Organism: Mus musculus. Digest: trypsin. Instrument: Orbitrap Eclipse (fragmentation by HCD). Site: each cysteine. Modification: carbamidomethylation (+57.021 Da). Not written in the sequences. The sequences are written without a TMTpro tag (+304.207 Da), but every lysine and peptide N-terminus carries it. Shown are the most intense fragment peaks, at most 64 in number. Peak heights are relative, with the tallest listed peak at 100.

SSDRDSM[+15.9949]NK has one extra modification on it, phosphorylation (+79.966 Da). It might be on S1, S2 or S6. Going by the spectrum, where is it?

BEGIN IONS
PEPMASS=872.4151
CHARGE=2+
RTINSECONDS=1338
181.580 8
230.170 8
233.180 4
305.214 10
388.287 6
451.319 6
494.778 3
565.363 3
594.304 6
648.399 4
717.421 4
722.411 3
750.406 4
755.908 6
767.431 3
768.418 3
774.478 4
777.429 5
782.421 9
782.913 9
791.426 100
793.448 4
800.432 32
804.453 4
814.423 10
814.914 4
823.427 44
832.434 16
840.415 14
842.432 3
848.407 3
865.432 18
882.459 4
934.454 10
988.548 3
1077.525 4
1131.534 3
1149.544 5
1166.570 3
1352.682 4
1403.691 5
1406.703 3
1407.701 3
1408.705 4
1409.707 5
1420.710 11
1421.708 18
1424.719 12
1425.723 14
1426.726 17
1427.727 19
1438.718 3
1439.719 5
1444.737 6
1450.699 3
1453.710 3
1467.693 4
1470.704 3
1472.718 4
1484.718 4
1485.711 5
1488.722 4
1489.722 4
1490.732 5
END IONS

Modification at S6 explains b(3) at 594.304, b(4) at 750.406 and b(5) at 865.432; modification at S2 does not. Supporting ion data: b(3) at 594.304, b(4) at 750.406 and b(5) at 865.432. Fit: S6, not S1. Answer: S6 (SSDRDS[+79.9663]M[+15.9949]NK).

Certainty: 99%
Assigned peaks: 305.214 tag ion, 451.319 y(1), 565.363 y(2), 594.304 b(3), 648.399 y(3)-CH4SO, 722.411 a(4), 750.406 b(4), 823.427 parent-H3PO4^2+, 840.415 parent-CH4SO^2+, 848.407 b(5)-NH3, 865.432 b(5), 934.454 b(6)-H3PO4